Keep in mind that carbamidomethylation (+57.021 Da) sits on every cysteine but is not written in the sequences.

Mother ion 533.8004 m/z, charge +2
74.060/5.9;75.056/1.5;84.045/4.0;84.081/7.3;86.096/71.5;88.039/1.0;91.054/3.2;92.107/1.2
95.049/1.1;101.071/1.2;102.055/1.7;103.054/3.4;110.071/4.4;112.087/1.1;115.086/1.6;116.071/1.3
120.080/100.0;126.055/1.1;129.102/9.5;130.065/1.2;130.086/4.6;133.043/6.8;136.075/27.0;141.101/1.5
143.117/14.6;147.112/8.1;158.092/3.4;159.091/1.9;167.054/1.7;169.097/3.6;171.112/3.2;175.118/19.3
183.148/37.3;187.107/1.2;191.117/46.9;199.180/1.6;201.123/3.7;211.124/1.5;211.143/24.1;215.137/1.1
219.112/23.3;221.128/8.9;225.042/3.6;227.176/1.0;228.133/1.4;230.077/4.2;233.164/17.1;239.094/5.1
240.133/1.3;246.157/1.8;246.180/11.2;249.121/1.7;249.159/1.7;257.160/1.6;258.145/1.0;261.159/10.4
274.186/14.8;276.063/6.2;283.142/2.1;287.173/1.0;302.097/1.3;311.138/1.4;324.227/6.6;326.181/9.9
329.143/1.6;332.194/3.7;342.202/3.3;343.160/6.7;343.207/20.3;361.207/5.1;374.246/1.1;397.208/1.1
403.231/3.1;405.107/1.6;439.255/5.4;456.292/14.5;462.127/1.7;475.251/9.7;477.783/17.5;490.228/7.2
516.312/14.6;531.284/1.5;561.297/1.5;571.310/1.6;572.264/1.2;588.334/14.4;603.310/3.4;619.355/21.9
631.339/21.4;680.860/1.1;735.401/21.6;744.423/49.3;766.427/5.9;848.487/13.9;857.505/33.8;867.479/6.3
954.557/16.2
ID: AFLFLNDVK, probability 99%
Modifications: none; Molecular formula: C52H79N11O13; Error: +0.3 ppm; Residues whose order the peaks leave open: A1-F2
Peak assignments:
m/z 147.112: y1
m/z 246.180: y2
m/z 361.207: y3
m/z 475.251: y4
m/z 588.334: y5
m/z 735.401: y6
m/z 848.487: y7
m/z 219.112: b2
m/z 332.194: b3
m/z 129.102: y1-H2O
m/z 130.086: y1-NH3
m/z 571.310: y5-NH3
m/z 191.117: a2
m/z 329.143: int(NDV)
m/z 343.160: int(LND)
m/z 374.246: int(LFL)
m/z 490.228: int(FLND)
m/z 84.081: imm K-NH3
m/z 86.096: imm L/I
m/z 88.039: imm D
m/z 120.080: imm F
Further peaks fit a co-eluting peptide: IPLLDIEVR, 2+, precursor 534.33. Ions: y1 175.118, b2 211.143, y2 274.186, b3 324.227, y3 403.231, y4 516.312, y5 631.339, y6 744.423, y7 857.505, y8 954.557

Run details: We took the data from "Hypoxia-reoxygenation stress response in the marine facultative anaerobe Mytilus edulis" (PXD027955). Origin (species): Mytilus edulis. Conditions of this sample: material: digestive gland mitochondria; extract: phosphoprotein enrichment; treatment: normoxic control. Protein digestion was performed with trypsin. Measured on Q Exactive.